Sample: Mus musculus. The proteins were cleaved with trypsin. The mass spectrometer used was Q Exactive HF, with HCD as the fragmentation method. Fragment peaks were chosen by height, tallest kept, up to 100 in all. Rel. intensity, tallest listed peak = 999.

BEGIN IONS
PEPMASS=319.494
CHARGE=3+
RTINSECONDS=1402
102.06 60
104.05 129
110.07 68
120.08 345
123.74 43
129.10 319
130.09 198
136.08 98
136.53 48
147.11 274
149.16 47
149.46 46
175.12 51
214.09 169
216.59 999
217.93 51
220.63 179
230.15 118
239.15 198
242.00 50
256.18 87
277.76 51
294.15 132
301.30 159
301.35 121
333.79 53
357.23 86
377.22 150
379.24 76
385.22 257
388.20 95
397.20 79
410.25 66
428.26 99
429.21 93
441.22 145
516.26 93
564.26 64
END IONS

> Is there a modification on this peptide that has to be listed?
Yes, the peptide is modified: oxidation on M6.

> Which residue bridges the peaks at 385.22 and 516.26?
Peak-to-peak difference 131.04; matches methionine (M), residue mass 131.04.

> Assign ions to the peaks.
y1 147.11, y2 294.15, y3 441.22, y6(2+) 429.21, b2 256.18, b3 385.22, b4 516.26, y1-18 129.10, y1-17 130.09, y2-64 230.15, y3-64 377.22, y6-64(2+) 397.20, b2-17 239.15, a3 357.23, int(REMF) 564.26, immonium E 102.06, immonium M 104.05, immonium F 120.08

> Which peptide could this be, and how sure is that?
VREMFM[Oxidation]K (confidence 0.99)

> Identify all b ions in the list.
b2, b3 and b4.

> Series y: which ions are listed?
y1, y2, y3 and y6.